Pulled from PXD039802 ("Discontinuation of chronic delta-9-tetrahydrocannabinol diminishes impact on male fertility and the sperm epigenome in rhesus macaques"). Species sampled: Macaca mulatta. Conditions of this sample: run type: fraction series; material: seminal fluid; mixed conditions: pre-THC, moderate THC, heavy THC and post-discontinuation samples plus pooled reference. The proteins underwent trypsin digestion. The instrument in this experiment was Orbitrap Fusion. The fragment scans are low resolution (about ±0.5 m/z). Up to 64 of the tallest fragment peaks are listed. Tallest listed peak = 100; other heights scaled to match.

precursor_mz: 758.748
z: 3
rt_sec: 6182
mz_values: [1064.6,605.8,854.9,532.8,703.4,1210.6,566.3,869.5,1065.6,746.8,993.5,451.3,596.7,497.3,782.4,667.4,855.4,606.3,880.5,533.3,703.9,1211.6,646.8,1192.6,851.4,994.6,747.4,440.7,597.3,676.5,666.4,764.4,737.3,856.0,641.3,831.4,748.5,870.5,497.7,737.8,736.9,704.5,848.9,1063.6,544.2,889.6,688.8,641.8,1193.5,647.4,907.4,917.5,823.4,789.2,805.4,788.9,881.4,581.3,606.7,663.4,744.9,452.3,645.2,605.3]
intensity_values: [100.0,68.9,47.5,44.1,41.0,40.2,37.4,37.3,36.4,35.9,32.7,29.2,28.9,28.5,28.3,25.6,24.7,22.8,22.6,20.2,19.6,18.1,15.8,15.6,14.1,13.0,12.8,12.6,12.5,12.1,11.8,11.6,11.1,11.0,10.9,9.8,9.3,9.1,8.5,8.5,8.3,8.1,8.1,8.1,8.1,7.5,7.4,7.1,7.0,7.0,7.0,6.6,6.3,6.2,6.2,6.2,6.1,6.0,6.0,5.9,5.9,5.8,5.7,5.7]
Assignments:
y1 451.3
y2 566.3
y3 667.4
y4 782.4
y5 869.5
y8 1210.6
y8^2 605.8
y9^2 641.3
b4 676.5
b5 823.4
b6 880.5
b7 993.5
b8 1064.6
b8^2 532.8
b9^2 581.3
b10^2 646.8
b11^2 703.4
b12^2 746.8
b14^2 854.9
y4-H2O 764.4
y5-H2O 851.4
y8-H2O 1192.6
y8-H2O^2 596.7
b5-H2O 805.4
y1 iso1 452.3
y5 iso1 870.5
b6 iso1 881.4
b7 iso1 994.6
b8 iso1 1065.6
y8 iso1 1211.6
Match: [+304.2071]-GNSIFGLAPMLSDTDK[+304.2071] (99%)
PTMs: a TMTpro tag on the N-terminus and a TMTpro tag on K16
Elemental formula: C88[13C]14H166N20[15N]4O31S
Intensity explained: 69%
Source protein: Alkaline phosphatase (ALPL, A0A1D5R5B1)
Position in protein: 392-407
Organism: Macaca mulatta
Order not fixed by the main ion series: G1-I4